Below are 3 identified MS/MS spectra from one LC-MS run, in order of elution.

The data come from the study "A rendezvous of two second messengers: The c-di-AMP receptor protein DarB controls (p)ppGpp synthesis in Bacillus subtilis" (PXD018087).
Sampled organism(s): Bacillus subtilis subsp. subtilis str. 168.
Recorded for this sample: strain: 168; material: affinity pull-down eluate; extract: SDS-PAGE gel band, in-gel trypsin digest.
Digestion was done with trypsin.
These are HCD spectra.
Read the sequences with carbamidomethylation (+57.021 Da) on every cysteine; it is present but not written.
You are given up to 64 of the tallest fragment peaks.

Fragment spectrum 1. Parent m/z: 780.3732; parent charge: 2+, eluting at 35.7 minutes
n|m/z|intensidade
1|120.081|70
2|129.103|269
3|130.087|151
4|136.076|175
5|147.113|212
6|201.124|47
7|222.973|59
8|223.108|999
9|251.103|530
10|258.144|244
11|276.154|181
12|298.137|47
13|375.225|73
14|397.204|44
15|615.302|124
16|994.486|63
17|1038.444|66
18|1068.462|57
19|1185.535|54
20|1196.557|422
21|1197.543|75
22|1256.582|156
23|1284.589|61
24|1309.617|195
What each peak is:
147.11 → y1 +K
276.15 → y2 +E
375.23 → y3 +V
994.49 → y8
1196.56 → y10 +SD
1309.62 → y11 +L
251.10 → b2 +SY
1038.44 → b9
1185.54 → b10 +F
1284.59 → b11 +V
129.10 → y1-18
130.09 → y1-17
258.14 → y2-18
223.11 → a2
201.12 → int LS
120.08 → Imm-F
136.08 → Imm-Y
Possible identities:
  SYLSDEHIAFVEK + a sodium ion in place of a proton (+21.982 Da) (site open), 90%

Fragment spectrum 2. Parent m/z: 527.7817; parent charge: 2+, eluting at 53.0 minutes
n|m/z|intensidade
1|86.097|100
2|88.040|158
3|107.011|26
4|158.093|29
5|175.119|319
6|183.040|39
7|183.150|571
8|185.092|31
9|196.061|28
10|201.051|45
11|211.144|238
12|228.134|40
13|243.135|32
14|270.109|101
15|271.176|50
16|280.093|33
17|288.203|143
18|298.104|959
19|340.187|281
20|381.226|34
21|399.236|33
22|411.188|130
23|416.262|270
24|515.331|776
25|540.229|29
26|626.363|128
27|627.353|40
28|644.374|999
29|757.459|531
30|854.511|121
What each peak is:
175.12 → y1 +R
288.20 → y2 +I
416.26 → y3 +Q
515.33 → y4 +V
644.37 → y5 +E
757.46 → y6 +L
854.51 → y7 +P
201.05 → b2 +[Formyl]-GD
298.10 → b3 +P
411.19 → b4 +L
540.23 → b5 +E
158.09 → y1-17
271.18 → y2-17
399.24 → y3-17
626.36 → y5-18
627.35 → y5-17
183.04 → b2-18
280.09 → b3-18
270.11 → a3
183.15 → int PL-28
211.14 → int PL
228.13 → int VQ
243.14 → int LE
340.19 → int PLE
86.10 → Imm-L/I
88.04 → Imm-D
Possible identities:
  [Formyl]-GDPLEVQIR, 90%
Monoisotopic mass: 1053.5455 Da | Mass error: +3.2 ppm

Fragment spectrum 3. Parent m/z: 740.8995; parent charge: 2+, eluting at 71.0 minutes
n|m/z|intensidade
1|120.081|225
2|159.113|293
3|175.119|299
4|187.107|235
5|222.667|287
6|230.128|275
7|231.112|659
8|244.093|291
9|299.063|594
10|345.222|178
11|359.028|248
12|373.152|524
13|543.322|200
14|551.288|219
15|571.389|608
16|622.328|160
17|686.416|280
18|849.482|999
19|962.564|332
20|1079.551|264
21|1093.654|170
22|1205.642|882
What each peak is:
175.12 → y1 +R
345.22 → y3 +AV
571.39 → y5 +LL
686.42 → y6 +D
849.48 → y7 +Y
962.56 → y8 +I
1205.64 → y10 +NE
373.15 → b3-17
244.09 → int NE
120.08 → Imm-F
Possible identities:
  QFNEIYDLLAVR, 99%
Monoisotopic mass: 1479.7722 Da | Mass error: +8.3 ppm